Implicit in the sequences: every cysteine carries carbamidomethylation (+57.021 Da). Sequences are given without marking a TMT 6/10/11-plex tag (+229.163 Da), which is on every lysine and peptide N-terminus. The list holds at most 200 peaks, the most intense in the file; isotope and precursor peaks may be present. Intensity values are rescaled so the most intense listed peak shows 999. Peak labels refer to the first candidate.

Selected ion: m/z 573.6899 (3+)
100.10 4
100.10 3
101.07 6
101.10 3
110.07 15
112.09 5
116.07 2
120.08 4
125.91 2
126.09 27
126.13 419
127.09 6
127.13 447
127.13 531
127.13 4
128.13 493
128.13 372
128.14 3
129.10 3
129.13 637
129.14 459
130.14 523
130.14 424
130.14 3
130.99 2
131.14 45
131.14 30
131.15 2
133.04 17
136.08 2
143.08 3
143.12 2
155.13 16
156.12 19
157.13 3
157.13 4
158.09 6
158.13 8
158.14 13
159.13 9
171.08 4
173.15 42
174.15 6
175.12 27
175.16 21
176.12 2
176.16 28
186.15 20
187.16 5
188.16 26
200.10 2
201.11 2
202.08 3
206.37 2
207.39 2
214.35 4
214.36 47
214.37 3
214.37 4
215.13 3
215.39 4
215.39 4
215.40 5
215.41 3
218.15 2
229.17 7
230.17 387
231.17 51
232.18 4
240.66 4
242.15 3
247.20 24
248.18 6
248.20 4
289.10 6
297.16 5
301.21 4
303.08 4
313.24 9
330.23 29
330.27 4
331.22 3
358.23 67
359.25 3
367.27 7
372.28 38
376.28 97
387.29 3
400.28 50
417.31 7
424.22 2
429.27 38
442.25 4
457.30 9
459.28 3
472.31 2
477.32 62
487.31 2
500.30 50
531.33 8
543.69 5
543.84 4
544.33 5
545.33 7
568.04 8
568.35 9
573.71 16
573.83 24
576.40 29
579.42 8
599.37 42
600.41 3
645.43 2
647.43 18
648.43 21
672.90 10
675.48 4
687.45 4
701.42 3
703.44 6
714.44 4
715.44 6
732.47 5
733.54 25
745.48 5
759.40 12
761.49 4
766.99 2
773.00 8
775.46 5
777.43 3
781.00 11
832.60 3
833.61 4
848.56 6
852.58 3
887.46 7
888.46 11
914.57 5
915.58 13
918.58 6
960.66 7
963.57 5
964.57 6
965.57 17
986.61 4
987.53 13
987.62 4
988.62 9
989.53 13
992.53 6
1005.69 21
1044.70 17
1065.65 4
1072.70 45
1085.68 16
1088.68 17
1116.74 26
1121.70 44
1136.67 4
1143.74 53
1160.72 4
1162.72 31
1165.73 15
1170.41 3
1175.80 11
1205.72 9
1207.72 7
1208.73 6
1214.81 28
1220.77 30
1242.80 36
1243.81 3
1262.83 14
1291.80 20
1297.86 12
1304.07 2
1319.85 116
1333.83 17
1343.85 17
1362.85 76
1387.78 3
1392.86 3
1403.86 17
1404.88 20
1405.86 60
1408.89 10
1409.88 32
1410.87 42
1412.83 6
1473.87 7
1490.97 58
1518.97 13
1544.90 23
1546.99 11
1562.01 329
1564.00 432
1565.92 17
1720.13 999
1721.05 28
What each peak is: y1 +K at 376.28; y2 +K at 733.54; y2++ at 367.27; y3 +V at 832.60; y4 +Q at 960.66; b1 +Q at 358.23; b2 +A at 429.27; b3 +A at 500.30; b4 +V at 599.37; b5 +C at 759.40; b6 +Q at 887.46; y1-NH3 at 359.25; a1 at 330.23; a3 at 472.31; immonium Q at 101.07; immonium C(cam) at 133.04; cleaved tag at 230.17; reporter at 126.13; reporter at 127.13; reporter at 127.13; reporter at 127.13; reporter at 128.13; reporter at 128.13; reporter at 128.14; reporter at 129.13; reporter at 129.14; reporter at 130.14; reporter at 130.14; reporter at 130.14; reporter at 131.14; reporter at 131.14; reporter at 131.15; cleaved tag M+1 at 231.17; cleaved tag M+2 at 232.18
Potential peptides:
#1 QAAVCQVKK (prob. 90%)
Modifications: only the fixed ones | Calculated monoisotopic mass: 1718.0481 Da | Precursor error: -0.2 ppm | Intensity explained: 57% | Protein match: Cation-independent mannose-6-phosphate receptor (IGF2R, P11717) | Residues: 378-386 | Protein's organism: Homo sapiens | Neutral mass: 1718.048 Da | Stretches of unproven order: none

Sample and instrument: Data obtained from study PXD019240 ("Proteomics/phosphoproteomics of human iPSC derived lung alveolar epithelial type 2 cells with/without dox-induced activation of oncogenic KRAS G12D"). Sample origin: Homo sapiens. Digest: trypsin. Spectrometer: Q Exactive HF-X. Multiply charged fragments may be listed at their singly charged m/z, since the data were charge-deconvoluted.